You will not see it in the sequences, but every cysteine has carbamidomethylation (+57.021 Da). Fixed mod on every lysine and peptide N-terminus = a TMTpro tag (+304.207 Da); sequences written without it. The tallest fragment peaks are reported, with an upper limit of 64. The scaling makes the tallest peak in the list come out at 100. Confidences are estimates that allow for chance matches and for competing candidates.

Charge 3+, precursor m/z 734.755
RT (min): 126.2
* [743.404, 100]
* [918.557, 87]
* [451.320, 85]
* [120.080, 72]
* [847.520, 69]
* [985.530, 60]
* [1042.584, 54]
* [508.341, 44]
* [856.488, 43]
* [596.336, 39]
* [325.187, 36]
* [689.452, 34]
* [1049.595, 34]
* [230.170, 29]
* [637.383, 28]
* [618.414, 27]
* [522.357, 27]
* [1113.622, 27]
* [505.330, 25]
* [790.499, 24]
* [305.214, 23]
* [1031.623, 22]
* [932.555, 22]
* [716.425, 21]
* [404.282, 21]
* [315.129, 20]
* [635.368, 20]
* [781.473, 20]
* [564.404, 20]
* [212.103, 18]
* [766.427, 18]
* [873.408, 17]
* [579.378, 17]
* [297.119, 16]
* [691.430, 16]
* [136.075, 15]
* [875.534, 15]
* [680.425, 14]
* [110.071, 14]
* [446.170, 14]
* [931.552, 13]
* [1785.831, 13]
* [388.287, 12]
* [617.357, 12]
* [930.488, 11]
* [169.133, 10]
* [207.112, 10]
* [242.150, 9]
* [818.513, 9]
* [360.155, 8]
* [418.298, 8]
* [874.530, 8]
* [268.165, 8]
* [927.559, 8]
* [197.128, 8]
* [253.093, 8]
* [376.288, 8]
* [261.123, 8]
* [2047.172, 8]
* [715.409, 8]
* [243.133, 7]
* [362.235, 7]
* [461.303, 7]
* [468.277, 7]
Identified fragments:
451.32: y1 +K
508.34: y2 +G
579.38: y3 +A
680.43: y4 +T
781.47: y5 +T
362.24: b1 +G
461.30: b2 +V
635.37: b4 +SS
847.52: b6 +VL
918.56: b7 +A
1049.60: b8 +M
617.36: b4-H2O
716.43: b5-H2O
305.21: whole tag
Peptide matches:
1. GVSSVLAMLQMTTAGK [99%]
Modified residues: only the fixed ones
Elemental formula: C83[13C]14H170N20[15N]4O28S2
Calculated monoisotopic mass: 2201.2409 Da
Explained intensity: 30%
Bonds covered: 11 of 15
Peptide ends: one end was not made by the enzyme

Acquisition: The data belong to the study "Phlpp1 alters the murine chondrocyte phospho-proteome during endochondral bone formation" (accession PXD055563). Sample from Mus musculus. The proteins had been digested by trypsin. The experiment used Orbitrap Fusion Lumos as its mass spectrometer.